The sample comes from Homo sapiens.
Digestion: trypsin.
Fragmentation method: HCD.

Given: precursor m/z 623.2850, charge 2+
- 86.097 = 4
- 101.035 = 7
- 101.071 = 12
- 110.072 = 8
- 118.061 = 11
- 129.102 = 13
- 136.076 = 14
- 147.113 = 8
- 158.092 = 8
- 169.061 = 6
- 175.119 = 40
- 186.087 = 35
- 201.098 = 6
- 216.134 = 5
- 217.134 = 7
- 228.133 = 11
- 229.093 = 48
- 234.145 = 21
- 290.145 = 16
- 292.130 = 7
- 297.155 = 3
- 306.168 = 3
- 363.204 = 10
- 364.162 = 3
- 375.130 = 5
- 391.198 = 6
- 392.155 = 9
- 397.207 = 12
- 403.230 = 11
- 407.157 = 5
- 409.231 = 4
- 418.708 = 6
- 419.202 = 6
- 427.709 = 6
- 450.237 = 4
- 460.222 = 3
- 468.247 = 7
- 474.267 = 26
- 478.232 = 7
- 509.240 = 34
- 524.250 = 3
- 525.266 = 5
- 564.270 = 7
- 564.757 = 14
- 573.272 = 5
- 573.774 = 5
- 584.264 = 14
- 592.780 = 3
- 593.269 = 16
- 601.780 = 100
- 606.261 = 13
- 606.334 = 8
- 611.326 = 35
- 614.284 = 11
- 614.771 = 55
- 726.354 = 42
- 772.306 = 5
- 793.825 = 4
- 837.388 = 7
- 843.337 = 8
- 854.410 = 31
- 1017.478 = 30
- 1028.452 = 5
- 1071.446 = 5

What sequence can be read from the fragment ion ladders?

Precursor neutral mass is 1244.555 Da (m/z 623.2850, charge state 2+).

y ladder (C-terminus first), start = water + proton (19.018):
y1 175.119: +156.101 = R
y2 290.145: +115.026 = D
y3 403.230: +113.085 = L/I
y4 474.267: +71.037 = A
y5 611.326: +137.059 = H
y6 726.354: +115.028 = D
y7 854.410: +128.056 = Q
y8 1017.478: +163.068 = Y
Remainder from the last y ion to MH+: 228.08 = possibly M + P, or N + N

b ladder as read from the N-terminus, with a proton (1.007) as the base:
b1 101.035: +100.028 = G with the terminal +43.01
b2 229.093: +128.058 = Q
b3 392.155: +163.062 = Y
b 772.306: +380.151 = a stretch that the mass alone does not identify
b 843.337: +71.031 = A
b 1071.446: +228.109 = possibly D + L/I, or E + V, or M + P
From the last b ion up to MH+ less water: 156.11 = R

Answer: the peptide is (+43.01)-GQYQDHAIDR, with calculated mass 1244.553 Da. The ladders do not distinguish L from I.

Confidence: 99%
Annotated peaks:
  614.771 precursor-NH3 2+
  229.093 b2
  726.354 y6
  175.119 y1
  611.326 y5
  509.240 y8 2+
  854.410 y7
  1017.478 y8
  474.267 y4
  290.145 y2
  564.757 y9-NH3 2+
  136.076 immonium Y
  101.071 immonium Q
  403.230 y3
  614.284 precursor-H2O 2+
  392.155 b3
  110.072 immonium H
  158.092 y1-NH3
  843.337 b7
  564.270 y9-H2O 2+
  292.130 internal QY
  101.035 b1
  837.388 y7-NH3
  427.709 y7 2+
  418.708 y7-H2O 2+
  201.098 a2
  573.774 y9 2+ isotope
  407.157 internal YQD
  573.272 y9 2+
  1071.446 b9
  772.306 b6
  375.130 b3-NH3
  86.097 immonium L/I
  306.168 y5 2+
  364.162 a3